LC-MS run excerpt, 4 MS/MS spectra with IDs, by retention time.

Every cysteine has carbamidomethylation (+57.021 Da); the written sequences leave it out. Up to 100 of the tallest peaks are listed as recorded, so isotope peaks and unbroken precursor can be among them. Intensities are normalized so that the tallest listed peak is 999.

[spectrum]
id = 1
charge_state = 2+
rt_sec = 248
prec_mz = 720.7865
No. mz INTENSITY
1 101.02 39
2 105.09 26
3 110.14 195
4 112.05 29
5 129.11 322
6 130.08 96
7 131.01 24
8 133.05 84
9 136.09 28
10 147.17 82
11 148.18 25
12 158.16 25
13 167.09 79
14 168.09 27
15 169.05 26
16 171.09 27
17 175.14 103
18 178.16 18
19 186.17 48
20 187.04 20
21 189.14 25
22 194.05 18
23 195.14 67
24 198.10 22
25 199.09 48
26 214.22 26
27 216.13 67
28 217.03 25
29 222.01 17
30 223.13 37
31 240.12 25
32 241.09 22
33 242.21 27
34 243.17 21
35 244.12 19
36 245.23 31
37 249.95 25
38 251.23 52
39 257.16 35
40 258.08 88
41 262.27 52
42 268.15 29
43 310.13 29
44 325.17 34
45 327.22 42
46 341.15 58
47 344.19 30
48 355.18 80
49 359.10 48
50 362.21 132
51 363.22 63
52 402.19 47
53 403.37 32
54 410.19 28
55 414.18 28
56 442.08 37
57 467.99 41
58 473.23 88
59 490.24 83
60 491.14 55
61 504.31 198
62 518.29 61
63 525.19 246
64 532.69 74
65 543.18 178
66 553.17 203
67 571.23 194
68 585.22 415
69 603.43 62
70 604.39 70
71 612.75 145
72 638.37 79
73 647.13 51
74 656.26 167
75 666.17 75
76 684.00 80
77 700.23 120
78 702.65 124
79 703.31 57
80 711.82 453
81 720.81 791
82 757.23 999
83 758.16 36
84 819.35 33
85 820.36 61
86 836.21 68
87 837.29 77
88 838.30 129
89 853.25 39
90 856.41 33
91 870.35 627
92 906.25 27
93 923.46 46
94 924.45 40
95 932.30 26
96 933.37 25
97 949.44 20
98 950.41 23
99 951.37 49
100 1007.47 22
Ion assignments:
mz,ion
757.23,y6
870.35,y7
711.82,p-H2O++
585.22,y4
553.17,b5-H2O
504.31,y8++
110.14,immonium H
571.23,b5
543.18,a5
656.26,y11++ or a6
612.75,y10++
838.30,b8-H2O
700.23,y5
175.14,y1
666.17,b6-H2O
262.27,y2
359.10,b3-H2O
199.09,b2-H2O
758.16,y6 M+1
856.41,b8
136.09,immonium Y
189.14,a2
1007.47,y8
Putative peptide: ESCGHLGDCYSR (99%)
PTMs: only the fixed ones; Calculated mass: 1439.5558 Da

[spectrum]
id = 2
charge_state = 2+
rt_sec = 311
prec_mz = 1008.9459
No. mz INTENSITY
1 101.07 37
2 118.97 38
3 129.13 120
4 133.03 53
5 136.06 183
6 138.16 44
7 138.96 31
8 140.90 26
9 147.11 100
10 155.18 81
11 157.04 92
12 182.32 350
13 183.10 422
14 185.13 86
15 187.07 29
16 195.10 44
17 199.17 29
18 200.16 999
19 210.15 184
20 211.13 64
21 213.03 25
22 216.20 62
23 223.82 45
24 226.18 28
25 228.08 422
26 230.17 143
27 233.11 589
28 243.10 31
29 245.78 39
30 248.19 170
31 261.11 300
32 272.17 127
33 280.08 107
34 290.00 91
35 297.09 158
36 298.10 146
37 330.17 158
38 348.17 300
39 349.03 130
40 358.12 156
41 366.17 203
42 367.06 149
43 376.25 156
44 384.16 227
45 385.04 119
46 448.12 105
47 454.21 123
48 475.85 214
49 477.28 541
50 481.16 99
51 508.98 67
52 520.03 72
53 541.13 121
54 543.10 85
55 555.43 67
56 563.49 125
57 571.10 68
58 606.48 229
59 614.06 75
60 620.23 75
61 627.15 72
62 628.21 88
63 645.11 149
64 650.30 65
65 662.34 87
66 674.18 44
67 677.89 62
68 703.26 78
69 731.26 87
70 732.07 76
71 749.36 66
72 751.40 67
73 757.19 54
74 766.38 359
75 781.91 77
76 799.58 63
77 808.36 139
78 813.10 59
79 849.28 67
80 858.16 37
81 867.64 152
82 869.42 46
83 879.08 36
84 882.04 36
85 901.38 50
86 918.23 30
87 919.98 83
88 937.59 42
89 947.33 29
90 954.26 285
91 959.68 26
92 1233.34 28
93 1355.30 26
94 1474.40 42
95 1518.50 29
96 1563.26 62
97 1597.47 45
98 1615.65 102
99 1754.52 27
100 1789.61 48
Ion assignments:
mz,ion
200.16,a2
477.28,y4
228.08,b2
766.38,y6
606.48,y5
384.16,b4-H2O
210.15,b2-H2O
136.06,immonium Y
248.19,y2
297.09,b3-H2O
376.25,y3
230.17,y2-H2O
808.36,y14++
129.13,y1-H2O
1615.65,y14
147.11,y1
481.16,b5-H2O
731.26,b7-H2O
662.34,b6
101.07,a1
Putative peptide: QVSSPYSQGESTCETQTK (99%)
PTMs: only the fixed ones; Calculated mass: 2015.8742 Da

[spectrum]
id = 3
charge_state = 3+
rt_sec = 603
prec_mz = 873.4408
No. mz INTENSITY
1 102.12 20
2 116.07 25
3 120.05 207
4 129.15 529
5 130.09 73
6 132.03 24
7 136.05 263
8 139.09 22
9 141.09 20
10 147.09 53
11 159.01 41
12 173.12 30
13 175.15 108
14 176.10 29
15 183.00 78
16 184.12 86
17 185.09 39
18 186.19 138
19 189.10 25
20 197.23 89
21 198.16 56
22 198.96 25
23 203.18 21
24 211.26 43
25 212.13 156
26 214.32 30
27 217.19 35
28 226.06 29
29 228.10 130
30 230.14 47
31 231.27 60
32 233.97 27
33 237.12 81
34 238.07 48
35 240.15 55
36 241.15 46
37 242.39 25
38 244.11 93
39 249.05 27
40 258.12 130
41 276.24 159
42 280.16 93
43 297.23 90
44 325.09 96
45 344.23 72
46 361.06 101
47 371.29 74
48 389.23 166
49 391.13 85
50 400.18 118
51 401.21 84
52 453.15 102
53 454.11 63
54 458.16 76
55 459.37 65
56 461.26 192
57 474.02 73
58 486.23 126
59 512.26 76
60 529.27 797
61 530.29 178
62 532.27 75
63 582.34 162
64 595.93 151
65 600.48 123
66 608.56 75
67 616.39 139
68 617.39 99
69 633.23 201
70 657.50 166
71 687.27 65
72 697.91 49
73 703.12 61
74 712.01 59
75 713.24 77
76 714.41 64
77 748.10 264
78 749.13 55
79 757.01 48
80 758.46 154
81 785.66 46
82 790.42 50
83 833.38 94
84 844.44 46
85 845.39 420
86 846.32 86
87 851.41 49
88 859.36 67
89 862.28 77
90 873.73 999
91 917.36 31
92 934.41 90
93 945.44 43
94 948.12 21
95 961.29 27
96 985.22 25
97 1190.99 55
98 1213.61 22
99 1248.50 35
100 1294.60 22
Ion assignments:
mz,ion
529.27,y5
845.39,y8
136.05,immonium Y
120.05,immonium F
530.29,y5 M+1
389.23,b3
657.50,y6
276.24,b2
758.46,y7
595.93,y11++
616.39,b5
258.12,b2-H2O
486.23,b4-NH3
175.15,y1
846.32,y8 M+1
512.26,y5-NH3
371.29,b3-H2O
344.23,y3-NH3
859.36,b7
1213.61,b22-H2O++
Putative peptide: KFINLNEFTTYGSEESTKPASVR (99%)
PTMs: none; Calculated mass: 2617.3024 Da

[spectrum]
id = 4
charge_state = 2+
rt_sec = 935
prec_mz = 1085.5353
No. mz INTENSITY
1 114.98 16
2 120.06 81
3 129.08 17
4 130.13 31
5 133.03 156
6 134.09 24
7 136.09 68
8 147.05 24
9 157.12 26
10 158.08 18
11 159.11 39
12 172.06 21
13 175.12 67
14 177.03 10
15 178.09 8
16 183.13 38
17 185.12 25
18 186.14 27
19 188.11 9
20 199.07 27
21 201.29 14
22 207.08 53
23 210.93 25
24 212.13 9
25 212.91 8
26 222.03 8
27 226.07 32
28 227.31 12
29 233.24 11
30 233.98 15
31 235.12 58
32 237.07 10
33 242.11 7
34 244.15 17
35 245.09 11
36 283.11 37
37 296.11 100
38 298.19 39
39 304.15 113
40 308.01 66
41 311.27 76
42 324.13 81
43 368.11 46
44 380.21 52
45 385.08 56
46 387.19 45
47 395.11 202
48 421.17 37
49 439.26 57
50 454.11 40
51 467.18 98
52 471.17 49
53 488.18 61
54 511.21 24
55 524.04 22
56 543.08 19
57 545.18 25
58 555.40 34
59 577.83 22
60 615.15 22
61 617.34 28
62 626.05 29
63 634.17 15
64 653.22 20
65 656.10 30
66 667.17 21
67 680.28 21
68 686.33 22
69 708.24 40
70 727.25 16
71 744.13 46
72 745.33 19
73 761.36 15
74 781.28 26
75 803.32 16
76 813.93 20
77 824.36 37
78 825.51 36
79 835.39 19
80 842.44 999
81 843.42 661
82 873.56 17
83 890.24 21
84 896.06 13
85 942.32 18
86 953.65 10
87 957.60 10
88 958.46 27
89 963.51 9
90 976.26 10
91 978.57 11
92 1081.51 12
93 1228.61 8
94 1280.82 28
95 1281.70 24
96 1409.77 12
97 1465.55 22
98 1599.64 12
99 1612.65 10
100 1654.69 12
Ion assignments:
mz,ion
842.44,y7
843.42,y7 M+1
395.11,b3
120.06,immonium F
136.09,immonium Y
175.12,y1
488.18,y4
235.12,b2
207.08,a2
471.17,y4-NH3
387.19,y3
824.36,y7-H2O
617.34,y5
1280.82,y11
157.12,y1-H2O
1281.70,y11 M+1
890.24,b7
Putative peptide: SFCYFGQPLIDPQETVLR (99%)
PTMs: only the fixed ones; Calculated mass: 2169.0565 Da

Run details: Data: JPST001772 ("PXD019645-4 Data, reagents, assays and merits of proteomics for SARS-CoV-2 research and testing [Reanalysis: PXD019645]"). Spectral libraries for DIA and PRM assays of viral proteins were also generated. The digest was prepared with trypsin. Source instrument: Orbitrap Fusion Lumos. Expect fragment mass errors of up to 0.5 m/z.